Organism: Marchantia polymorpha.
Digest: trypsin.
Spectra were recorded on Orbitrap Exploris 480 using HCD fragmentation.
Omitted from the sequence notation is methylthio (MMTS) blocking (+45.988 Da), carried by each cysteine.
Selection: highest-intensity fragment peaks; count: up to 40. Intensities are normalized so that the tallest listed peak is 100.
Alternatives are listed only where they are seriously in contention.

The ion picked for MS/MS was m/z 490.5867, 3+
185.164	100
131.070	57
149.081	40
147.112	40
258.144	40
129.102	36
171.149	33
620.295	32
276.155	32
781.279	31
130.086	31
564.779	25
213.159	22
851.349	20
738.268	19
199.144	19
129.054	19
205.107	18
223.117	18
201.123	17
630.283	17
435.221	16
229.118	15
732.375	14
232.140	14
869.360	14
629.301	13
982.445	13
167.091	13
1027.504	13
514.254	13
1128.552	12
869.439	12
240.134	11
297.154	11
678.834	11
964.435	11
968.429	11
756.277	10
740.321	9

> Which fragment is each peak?
y1-H2O = 129.102 | y1-NH3 = 130.086 | y1 = 147.112 | a2 = 185.164 | internal-VE-CO = 201.123 | b2 = 213.159 | internal-VE = 229.118 | y2-H2O = 258.144 | y2 = 276.155 | y7²⁺ = 435.221 | y9²⁺ = 514.254 | y10²⁺ = 564.779 | y11-H2O²⁺ = 620.295 | y11²⁺ = 629.301 | y12²⁺ = 678.834 | y6 = 732.375 | y7 = 869.439 | b9 = 968.429 | y9 = 1027.504 | y10 = 1128.552

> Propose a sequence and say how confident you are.
IVETGTHDDLIEK
Confidence in the match: secure